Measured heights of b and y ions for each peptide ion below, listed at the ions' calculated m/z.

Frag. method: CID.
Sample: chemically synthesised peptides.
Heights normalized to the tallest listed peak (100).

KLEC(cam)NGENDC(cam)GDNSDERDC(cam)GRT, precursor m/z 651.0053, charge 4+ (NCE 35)
242.1863|2 b2
351.6656|2 b6^2
371.2289|7 b3
382.6770|2 y6^2
416.1869|6 b7^2
447.1983|14 y7^2
461.1848|2 y12^3
473.2084|3 b8^2
493.2188|2 y4
504.7118|4 y8^2
514.5283|16 y13^3
530.7219|14 b9^2
531.2595|15 b4
548.2278|10 y9^2
552.8706|12 y14^3
590.8849|13 y15^3
605.2493|19 y10^2
610.7372|18 b10^2
633.8991|6 y16^3
639.2479|9 b11^2
645.3025|1 b5
662.7628|16 y11^2
691.2735|100 y12^2
696.7614|2 b12^2
702.3239|4 b6
703.6008|3 b18^3
744.2642|3 y19^3
753.7828|1 b13^2
771.2888|47 y13^2
775.9515|2 b20^3
787.2783|4 y20^3
797.2988|1 b14^2
824.9730|1 y21^3
828.8023|26 y14^2
831.3665|17 b7
854.8123|3 b15^2
885.8237|29 y15^2
945.4095|5 b8
950.3450|1 y16^2
1060.4364|4 b9

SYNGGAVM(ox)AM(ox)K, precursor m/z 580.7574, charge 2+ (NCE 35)
251.1026|21 b2
294.1482|5 y2
365.1853|26 y3
422.1670|10 b4
455.7097|84 y9^2
479.1885|2 b5
512.2207|56 y4
537.2413|5 y10^2
550.2256|11 b6
611.2891|52 y5
649.2940|10 b7
682.3262|19 y6
739.3477|30 y7
796.3692|81 y8
867.3665|4 b9
910.4121|100 y9
1014.4019|11 b10

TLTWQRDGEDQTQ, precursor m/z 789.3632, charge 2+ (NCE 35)
248.1241|11 y2
316.1867|3 b3
376.1827|5 y3
474.7045|6 y8^2
491.2096|9 y4
502.2660|3 b4
544.2620|4 b9^2
601.7755|11 b10^2
620.2522|3 y5
630.3246|11 b5
631.7734|38 y10^2
665.8047|13 b11^2
677.2737|25 y6
682.2973|53 y11^2
716.3286|100 b12^2
738.8393|4 y12^2
901.4526|27 b7
948.4017|38 y8
958.4741|9 b8
1076.4603|33 y9
1087.5167|48 b9
1202.5437|28 b10
1262.5397|15 y10
1330.6022|48 b11
1363.5873|18 y11
1431.6499|27 b12

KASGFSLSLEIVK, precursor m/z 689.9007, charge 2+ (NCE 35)
200.1394|4 b2
246.1812|22 y2
287.1714|6 b3
344.1928|4 b4
359.2653|23 y3
389.7083|2 b8^2
401.2577|3 y7^2
444.7737|5 y8^2
446.2504|5 b9^2
488.3079|20 y4
491.2613|23 b5
510.7717|8 b10^2
518.3079|2 y9^2
546.8186|3 y10^2
567.3137|8 b11^2
578.2933|12 b6
590.3346|5 y11^2
601.3920|13 y5
616.8479|7 b12^2
625.8531|16 y12^2
778.4094|11 b8
801.5081|28 y7
888.5400|73 y8
891.4935|17 b9
1020.5360|77 b10
1035.6085|23 y9
1092.6299|32 y10
1133.6201|71 b11
1179.6620|100 y11
1232.6885|57 b12
1250.6991|79 y12

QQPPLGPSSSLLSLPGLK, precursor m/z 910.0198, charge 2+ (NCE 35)
414.2711|6 y4
527.3552|1 y5
614.3872|3 y6
718.3882|2 b7
727.4713|3 y7
733.4349|1 y15^2
781.9612|100 y16^2
805.4203|3 b8
840.5553|1 y8
845.9905|3 y17^2
892.4523|8 b9
927.5873|1 y9
1014.6194|1 y10
1101.6514|2 y11
1198.7042|6 y12
1255.7256|8 y13
1405.7686|1 b14
1465.8624|1 y15
1562.9152|6 y16

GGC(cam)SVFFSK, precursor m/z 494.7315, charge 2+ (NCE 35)
234.1448|20 y2
275.0808|28 b3
362.1129|32 b4
381.2133|40 y3
437.7100|100 y7^2
461.1813|24 b5
466.2207|28 y8^2
528.2817|48 y4
608.2497|16 b6
627.3501|36 y5
714.3821|68 y6
755.3181|16 b7
842.3502|20 b8
874.4128|8 y7

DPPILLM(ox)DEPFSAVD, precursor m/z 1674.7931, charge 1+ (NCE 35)
536.3079|1 b5
635.3035|6 y6
649.3920|3 b6
764.3461|4 y7
796.4274|13 b7
879.3730|1 y8
911.4543|9 b8
1026.4084|5 y9
1040.4968|65 b9
1137.5497|2 b10
1139.4926|4 y10
1252.5765|5 y11
1284.6180|22 b11
1365.6606|1 y12
1371.6500|25 b12
1442.6873|50 b13
1462.7134|14 y13
1541.7556|100 b14
1559.7661|14 y14

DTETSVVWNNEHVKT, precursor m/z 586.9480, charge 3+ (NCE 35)
217.0819|8 b2
248.1605|3 y2
346.1245|3 b3
347.2289|2 y3
421.2118|6 y7^2
447.1722|5 b4
484.2878|2 y4
514.2514|35 y8^2
534.2042|3 b5
563.7856|33 y9^2
613.3304|18 y5
633.2726|3 b6
656.8359|33 y11^2
707.3597|65 y12^2
727.3734|3 y6
732.3410|3 b7
756.3417|3 b13^2
771.8810|100 y13^2
820.3892|5 b14^2
822.4048|1 y14^2
841.4163|2 y7
1027.4956|2 y8

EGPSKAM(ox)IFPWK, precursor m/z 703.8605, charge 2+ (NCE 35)
284.1241|13 b3
333.1921|9 y2
430.2449|65 y3
518.7861|4 y8^2
577.3133|30 y4
610.8284|39 y10^2
630.8077|4 b11^2
639.3392|100 y11^2
690.3973|9 y5
830.4077|9 b8
837.4327|9 y6
908.4698|43 y7
977.4761|35 b9
1036.5648|4 y8
1260.6082|9 b11

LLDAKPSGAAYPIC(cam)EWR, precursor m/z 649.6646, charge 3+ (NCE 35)
227.1754|3 b2
325.6394|1 y4^2
342.2024|1 b3
361.1983|7 y2
413.2395|2 b4
427.2425|1 b9^2
430.7078|75 y6^2
462.7611|12 b10^2
490.2408|2 y3
512.2394|23 y7^2
541.3344|7 b5
544.2928|43 b11^2
547.7581|9 y8^2
583.2766|2 y9^2
592.8192|6 b12^2
611.7873|7 y10^2
638.3872|2 b6
703.8297|1 y12^2
729.3765|2 b14^2
763.3556|6 y5
767.8772|1 y13^2
793.8978|3 b15^2
803.3958|4 y14^2
853.4778|6 b9
860.4083|100 y6
886.9374|2 b16^2
917.4512|3 y16^2
924.5149|31 b10
1023.4717|5 y7
1087.5782|26 b11